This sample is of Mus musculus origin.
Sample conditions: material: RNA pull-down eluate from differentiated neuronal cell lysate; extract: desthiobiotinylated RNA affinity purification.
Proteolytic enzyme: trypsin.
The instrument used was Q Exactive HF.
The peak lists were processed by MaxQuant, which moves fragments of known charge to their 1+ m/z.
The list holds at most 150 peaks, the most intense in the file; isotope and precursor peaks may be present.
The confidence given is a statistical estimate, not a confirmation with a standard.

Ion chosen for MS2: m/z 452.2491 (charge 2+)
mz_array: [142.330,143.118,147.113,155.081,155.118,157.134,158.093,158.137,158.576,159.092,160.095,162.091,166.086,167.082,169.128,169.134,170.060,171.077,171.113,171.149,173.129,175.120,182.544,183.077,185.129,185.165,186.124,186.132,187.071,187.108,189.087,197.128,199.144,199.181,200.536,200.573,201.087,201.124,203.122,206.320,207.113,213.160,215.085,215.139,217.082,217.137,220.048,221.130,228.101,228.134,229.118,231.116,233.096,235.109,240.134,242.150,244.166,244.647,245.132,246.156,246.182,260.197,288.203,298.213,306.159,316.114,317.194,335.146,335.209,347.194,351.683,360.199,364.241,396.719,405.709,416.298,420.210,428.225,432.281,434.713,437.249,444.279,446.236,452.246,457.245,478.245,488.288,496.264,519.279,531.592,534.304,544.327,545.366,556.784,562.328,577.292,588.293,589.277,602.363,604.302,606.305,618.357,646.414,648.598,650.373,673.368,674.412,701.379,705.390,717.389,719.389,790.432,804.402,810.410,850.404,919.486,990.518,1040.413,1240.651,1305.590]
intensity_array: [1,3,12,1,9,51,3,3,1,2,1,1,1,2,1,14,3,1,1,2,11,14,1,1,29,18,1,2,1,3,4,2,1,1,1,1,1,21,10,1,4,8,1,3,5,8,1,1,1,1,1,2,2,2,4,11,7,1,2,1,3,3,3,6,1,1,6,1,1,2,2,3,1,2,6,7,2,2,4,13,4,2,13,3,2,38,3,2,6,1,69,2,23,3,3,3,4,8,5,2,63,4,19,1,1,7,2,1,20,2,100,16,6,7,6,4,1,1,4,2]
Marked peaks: no ion series assigned
Ranked matches: unknown
Precursor neutral mass: 902.484 Da